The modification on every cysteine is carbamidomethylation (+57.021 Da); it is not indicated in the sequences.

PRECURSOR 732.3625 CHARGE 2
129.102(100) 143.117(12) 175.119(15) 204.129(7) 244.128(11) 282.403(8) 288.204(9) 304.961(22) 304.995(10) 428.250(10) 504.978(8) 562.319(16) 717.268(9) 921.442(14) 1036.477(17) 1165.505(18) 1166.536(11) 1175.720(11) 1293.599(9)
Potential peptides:
1) GIKEDTEEHHLR (prob. 0.99)
Modified residues: none
Elemental formula: C61H98N20O22
Mass error: -4.1 ppm
Intensity explained: 38%
Bond coverage: 7 of 11
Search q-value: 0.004
Cleavage: one end was not made by the enzyme
Order taken from the database: G1-I2, T6-E8
Fragment ions:
129.102(100)(?) 143.117(12)(a2) 175.119(15)(y1) 204.129(7)(?) 244.128(11)(?) 282.403(8)(?) 288.204(9)(y2) 304.961(22)(?) 304.995(10)(?) 428.250(10)(b4) 504.978(8)(?) 562.319(16)(y4) 717.268(9)(?) 921.442(14)(y7) 1036.477(17)(y8) 1165.505(18)(y9) 1166.536(11)(?) 1175.720(11)(?) 1293.599(9)(y10)

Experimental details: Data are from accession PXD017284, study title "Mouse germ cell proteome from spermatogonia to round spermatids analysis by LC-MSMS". Source organism: Mus musculus. Sample conditions: material: male germ cells; fraction: fraction 2. Proteolytic enzyme: trypsin. Setup: Q Exactive HF, HCD.